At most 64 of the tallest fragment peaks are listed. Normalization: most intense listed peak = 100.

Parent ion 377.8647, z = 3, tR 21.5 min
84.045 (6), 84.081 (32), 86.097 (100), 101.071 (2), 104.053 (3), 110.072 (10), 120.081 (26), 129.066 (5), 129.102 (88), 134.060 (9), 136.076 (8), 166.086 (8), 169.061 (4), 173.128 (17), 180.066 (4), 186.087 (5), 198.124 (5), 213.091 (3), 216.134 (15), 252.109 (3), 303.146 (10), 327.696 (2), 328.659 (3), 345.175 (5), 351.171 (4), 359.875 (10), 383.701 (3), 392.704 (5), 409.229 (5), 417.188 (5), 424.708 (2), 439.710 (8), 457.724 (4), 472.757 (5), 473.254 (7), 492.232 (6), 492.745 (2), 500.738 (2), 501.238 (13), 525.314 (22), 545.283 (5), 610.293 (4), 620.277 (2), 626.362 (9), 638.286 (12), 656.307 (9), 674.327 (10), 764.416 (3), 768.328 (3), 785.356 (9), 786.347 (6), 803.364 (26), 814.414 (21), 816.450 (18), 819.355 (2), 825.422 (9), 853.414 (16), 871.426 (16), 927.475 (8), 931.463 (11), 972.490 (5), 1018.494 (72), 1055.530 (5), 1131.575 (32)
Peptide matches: {"LSKEEKNHF": "confident, 99%"}
Mods: none; Calculated mass: 1130.5720 Da; Bond coverage: 8 of 8; Protein match: 5,6-dihydroxyindole-2-carboxylic acid oxidase (TYRP1, P17643); Species: Homo sapiens; Precursor neutral mass: 1130.572 Da
Peak annotations:
  84.045 immonium E-H2O
  84.081 immonium K-NH3
  86.097 immonium L/I
  110.072 immonium H
  120.081 immonium F
  166.086 y1
  173.128 a2
  198.124 int SK-H2O
  216.134 int SK
  252.109 int NH
  303.146 y2
  328.659 y5-H2O 2+
  345.175 int SKE
  417.188 y3
  457.724 y7-NH3 2+
  501.238 y8-NH3 2+
  545.283 y4
  674.327 y5
  785.356 y6-H2O
  786.347 y6-NH3
  803.364 y6
  931.463 y7
  1018.494 y8
  1131.575 parent

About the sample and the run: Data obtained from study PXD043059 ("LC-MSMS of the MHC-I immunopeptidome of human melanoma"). The sample material stems from Homo sapiens. Sample details: extract: MHC class I immunoprecipitated peptides. Digestion protocol: none (no protease). These spectra were measured on orbitrap.